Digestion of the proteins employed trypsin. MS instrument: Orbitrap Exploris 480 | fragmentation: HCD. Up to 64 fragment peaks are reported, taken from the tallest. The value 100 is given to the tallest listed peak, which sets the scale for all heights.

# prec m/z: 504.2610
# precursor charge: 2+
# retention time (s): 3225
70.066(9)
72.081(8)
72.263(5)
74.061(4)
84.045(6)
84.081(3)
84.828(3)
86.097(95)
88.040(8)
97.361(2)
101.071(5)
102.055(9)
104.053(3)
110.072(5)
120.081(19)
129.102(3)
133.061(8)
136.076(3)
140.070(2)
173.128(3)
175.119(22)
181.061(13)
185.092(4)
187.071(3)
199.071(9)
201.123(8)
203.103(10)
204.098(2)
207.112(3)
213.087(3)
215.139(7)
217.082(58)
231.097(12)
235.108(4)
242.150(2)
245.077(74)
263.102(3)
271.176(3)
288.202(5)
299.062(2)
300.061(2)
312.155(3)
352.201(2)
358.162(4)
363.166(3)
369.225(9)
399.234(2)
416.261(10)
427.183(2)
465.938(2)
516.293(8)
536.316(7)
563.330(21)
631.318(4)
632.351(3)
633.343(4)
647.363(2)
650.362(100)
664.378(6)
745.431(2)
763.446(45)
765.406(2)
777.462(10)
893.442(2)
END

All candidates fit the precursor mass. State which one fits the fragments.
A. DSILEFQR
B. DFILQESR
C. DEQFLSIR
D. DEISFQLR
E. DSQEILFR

DEISFQLR, option D.

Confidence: confident, 99%
Matched peaks: 175.119 y(1); 288.202 y(2); 416.261 y(3); 563.330 y(4); 650.362 y(5); 763.446 y(6); 245.077 b(2); 358.162 b(3); 271.176 y(2)-17; 399.234 y(3)-17; 632.351 y(5)-18; 745.431 y(6)-18; 427.183 b(4)-18; 88.040 a(1); 217.082 a(2); 173.128 internal IS-28; 201.123 internal IS; 207.112 internal SF-28; 235.108 internal SF; 242.150 internal QL; 363.166 internal SFQ; 84.045 immonium E-18; 86.097 immonium L/I; 101.071 immonium Q; 102.055 immonium E; 120.081 immonium F